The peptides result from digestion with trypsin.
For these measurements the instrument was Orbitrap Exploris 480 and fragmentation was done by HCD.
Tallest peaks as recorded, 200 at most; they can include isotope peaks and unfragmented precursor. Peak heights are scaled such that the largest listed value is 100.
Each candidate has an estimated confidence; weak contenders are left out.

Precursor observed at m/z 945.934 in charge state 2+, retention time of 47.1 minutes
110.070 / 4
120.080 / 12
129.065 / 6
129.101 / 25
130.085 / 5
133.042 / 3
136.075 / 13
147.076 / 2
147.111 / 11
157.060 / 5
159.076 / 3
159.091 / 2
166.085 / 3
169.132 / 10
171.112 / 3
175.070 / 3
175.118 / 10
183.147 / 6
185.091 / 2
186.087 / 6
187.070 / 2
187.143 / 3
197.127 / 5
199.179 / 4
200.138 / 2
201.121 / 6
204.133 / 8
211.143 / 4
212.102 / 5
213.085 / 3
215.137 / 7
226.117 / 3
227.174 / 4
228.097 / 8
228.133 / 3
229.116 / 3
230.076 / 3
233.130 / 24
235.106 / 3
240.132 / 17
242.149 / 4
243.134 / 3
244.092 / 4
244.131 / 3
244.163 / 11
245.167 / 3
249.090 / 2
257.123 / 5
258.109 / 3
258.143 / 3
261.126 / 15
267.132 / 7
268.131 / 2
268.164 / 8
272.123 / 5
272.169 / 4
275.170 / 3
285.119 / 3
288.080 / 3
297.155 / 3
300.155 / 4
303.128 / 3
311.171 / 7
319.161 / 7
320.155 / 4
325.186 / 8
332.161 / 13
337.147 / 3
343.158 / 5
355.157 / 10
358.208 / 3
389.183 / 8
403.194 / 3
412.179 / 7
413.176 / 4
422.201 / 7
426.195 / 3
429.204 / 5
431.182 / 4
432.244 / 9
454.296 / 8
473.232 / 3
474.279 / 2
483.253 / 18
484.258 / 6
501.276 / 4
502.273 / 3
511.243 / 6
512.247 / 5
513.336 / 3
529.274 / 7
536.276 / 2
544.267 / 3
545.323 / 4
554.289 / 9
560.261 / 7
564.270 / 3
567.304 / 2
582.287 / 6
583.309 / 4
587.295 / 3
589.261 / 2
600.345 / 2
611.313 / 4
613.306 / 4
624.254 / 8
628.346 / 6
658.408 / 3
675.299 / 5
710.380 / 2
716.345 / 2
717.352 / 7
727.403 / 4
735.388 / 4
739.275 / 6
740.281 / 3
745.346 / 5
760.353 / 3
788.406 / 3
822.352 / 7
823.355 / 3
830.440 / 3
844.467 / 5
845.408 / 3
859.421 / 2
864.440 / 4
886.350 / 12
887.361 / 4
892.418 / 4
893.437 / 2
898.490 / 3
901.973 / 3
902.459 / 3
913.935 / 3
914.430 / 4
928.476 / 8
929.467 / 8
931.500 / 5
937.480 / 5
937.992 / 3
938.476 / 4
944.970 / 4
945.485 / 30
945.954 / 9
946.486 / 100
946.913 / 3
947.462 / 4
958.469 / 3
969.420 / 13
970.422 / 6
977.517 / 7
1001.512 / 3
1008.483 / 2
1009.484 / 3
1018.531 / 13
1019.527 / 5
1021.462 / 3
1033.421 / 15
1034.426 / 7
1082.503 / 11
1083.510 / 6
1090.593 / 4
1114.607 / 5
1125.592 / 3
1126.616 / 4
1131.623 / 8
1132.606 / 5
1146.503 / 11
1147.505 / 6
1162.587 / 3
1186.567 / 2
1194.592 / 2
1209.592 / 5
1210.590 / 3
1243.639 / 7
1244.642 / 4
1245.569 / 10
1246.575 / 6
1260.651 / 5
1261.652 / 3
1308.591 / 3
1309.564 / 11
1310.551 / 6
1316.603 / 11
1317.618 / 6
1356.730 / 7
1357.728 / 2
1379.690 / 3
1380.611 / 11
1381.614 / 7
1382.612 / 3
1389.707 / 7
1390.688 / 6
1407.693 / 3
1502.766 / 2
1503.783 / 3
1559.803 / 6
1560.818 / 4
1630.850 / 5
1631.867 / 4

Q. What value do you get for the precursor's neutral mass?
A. Applying (m/z − 1.00728) × 2 yields 1889.853 Da.

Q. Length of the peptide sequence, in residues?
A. It has 16 residues.

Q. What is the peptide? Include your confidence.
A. (-17.03)-QKDGVAYLFFDSDM(+15.99)QK, 99%

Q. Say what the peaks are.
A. 120.080 imm. F, 129.101 y(1)-H2O, 130.085 y(1)-NH3, 136.075 imm. Y, 147.111 y(1), 228.133 internal GVA, 240.132 b(2), 258.143 y(2)-NH3, 272.123 internal DGV, 275.170 y(2), 337.147 b(3)-H2O, 343.158 internal DGVA, 355.157 b(3), 358.208 y(3)-CH4SO, 412.179 b(4), 422.201 y(3), 473.232 y(4)-CH4SO, 483.253 a(5), 484.258 a(5) M+1, 511.243 b(5), 554.289 a(6), 560.261 y(5)-CH4SO, 564.270 b(6)-H2O, 582.287 b(6), 624.254 y(5), 717.352 a(7), 745.346 b(7), 822.352 y(7)-CH4SO, 823.355 y(7)-CH4SO M+1, 886.350 y(7), 887.361 y(7) M+1, 969.420 y(8)-CH4SO, 970.422 y(8)-CH4SO M+1, 1033.421 y(8), 1034.426 y(8) M+1, 1082.503 y(9)-CH4SO, 1083.510 y(9)-CH4SO M+1, 1146.503 y(9), 1147.505 y(9) M+1, 1245.569 y(10)-CH4SO, 1246.575 y(10)-CH4SO M+1, 1309.564 y(10), 1316.603 y(11)-CH4SO, 1317.618 y(11)-CH4SO M+1, 1380.611 y(11), 1381.614 y(11) M+1, 1382.612 y(11) M+2
Another precursor seems to contribute: M(+15.99)IAGLEEISSGELIIDGK (2+), giving 204.133 y(2), 261.126 b(2), 319.161 y(3), 332.161 b(3), 389.183 b(4), 432.244 y(4), 545.323 y(5), 658.408 y(6), 844.467 y(8), 931.500 y(9), 1018.531 y(10), 1131.623 y(11), 1260.651 y(12), 1389.707 y(13), 1559.803 y(15)